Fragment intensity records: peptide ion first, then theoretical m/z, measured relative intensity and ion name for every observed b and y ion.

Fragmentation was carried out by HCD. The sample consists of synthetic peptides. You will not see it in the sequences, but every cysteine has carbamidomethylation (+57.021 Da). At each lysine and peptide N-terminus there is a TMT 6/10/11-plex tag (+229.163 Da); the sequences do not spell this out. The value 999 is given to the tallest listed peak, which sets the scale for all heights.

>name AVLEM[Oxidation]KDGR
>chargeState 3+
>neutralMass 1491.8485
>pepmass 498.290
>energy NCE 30
Mass;Height;Annotation
175.119;50;y1+
232.140;999;y2+
301.207;40;b1+
347.167;10;y3+
352.716;20;y4++
400.276;70;b2+
426.234;60;y5++
513.360;70;b3+
547.297;10;y7++
573.852;40;b6++
596.831;20;y8++
631.365;599;b7++
642.402;100;b4+
659.876;60;b8++

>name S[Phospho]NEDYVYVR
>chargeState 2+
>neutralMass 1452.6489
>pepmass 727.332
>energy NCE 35
Mass;Height;Annotation
175.119;849;y1+
274.187;130;y2+
397.169;130;b1+
437.251;180;y3+
511.211;30;b2+
536.319;110;y4+
640.254;80;b3+
699.382;999;y5+
755.281;300;b4+
814.409;160;y6+
918.344;190;b5+
943.452;60;y7+
1017.413;140;b6+
1057.495;150;y8+
1279.545;30;b8+

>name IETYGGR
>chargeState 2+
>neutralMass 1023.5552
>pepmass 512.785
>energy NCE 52
Mass;Height;Annotation
175.119;902;y1+
232.140;125;y2+
289.162;194;y3+
343.254;666;b1+
452.225;208;y4+
472.297;999;b2+
553.273;305;y5+
573.345;375;b3+
682.315;97;y6+

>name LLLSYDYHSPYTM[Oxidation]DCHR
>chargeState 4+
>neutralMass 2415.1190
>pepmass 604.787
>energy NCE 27
Mass;Height;Annotation
175.119;250;y1+
236.608;312;y3++
312.178;125;y2+
343.254;187;b1+
367.639;125;y5++
418.163;187;y6++
440.513;250;y10+++
456.338;624;b2+
472.209;250;y3+
494.868;874;y11+++
533.210;62;y12+++
548.221;375;y8++
569.422;562;b3+
587.235;624;y4+
587.565;125;y13+++
591.737;999;y9++
617.837;437;b8++
656.454;562;b4+
660.266;500;y10++
709.880;125;b10++
734.271;250;y5+
741.798;125;y11++
791.411;437;b11++
799.312;187;y12++
835.319;187;y6+
924.359;187;y14++
934.545;687;b6+
1097.608;250;b7+